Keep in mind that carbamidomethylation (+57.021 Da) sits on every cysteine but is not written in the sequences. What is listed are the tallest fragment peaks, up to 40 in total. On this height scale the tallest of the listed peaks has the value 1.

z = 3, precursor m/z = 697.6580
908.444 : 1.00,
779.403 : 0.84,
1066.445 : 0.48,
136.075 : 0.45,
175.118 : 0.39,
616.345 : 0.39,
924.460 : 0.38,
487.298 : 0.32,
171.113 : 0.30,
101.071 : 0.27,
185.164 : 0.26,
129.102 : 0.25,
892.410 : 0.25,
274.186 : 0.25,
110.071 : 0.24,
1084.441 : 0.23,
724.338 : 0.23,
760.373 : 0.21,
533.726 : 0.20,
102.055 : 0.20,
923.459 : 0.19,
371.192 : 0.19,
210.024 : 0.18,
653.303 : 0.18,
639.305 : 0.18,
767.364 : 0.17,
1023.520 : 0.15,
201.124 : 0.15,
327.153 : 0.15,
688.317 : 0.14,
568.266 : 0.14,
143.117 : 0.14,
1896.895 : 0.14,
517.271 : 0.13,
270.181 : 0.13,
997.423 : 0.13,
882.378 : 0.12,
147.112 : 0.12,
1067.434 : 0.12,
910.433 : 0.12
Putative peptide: LEHTSAQDDSVEYENVVR
Match probability: 0.99
Modified residues: none; Monoisotopic mass: 2089.9552 Da; Mass error: -1.5 ppm; Matched intensity: 61%; Bond coverage: 12 of 17
Peaks accounted for: 101.071 immonium Q, 102.055 immonium E, 110.071 immonium H, 136.075 immonium Y, 175.118 y1, 274.186 y2, 487.298 y4, 533.726 b10-H2O²⁺, 568.266 b5, 616.345 y5, 639.305 b6, 767.364 b7, 779.403 y6, 882.378 b8, 908.444 y7, 997.423 b9, 1066.445 b10-H2O, 1067.434 b10-NH3, 1084.441 b10

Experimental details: Sample origin: Marchantia polymorpha. Protein cleavage by trypsin. Tandem mass spectra were obtained on Q Exactive Plus by means of HCD fragmentation.